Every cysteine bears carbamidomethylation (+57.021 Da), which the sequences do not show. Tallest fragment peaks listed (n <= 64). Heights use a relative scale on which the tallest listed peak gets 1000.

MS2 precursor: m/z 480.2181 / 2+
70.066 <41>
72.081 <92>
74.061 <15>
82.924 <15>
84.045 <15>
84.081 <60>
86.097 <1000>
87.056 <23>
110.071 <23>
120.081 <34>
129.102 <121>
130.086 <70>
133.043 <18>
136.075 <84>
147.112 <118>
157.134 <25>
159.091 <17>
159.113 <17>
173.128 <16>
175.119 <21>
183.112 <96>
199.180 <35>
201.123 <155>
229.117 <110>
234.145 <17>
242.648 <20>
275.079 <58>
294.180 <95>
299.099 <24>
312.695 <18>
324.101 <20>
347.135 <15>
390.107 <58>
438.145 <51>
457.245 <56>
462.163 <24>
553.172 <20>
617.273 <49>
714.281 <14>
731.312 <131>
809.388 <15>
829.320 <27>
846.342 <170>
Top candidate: LDNCYFK [99%]
Mods: only the fixed ones
Mass error: -0.2 ppm
Matched intensity: 82%
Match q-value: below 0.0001
Order not shown by the fragments: none
Fragment annotation: 84.081 imm(K-NH3), 86.097 imm(L/I), 87.056 imm(N), 120.081 imm(F), 129.102 y1-H2O, 130.086 y1-NH3, 133.043 imm(C(cam)), 136.075 imm(Y), 147.112 y1, 201.123 a2, 229.117 b2, 275.079 internal NC, 294.180 y2, 324.101 internal CY, 390.107 internal DNC, 438.145 internal NCY, 457.245 y3, 553.172 internal DNCY, 617.273 y4, 731.312 y5, 829.320 y6-NH3, 846.342 y6

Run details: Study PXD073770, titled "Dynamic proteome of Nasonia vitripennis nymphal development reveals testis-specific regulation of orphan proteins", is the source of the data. The sample under study is from Nasonia vitripennis. Enzyme: trypsin. Instrument: Q Exactive HF.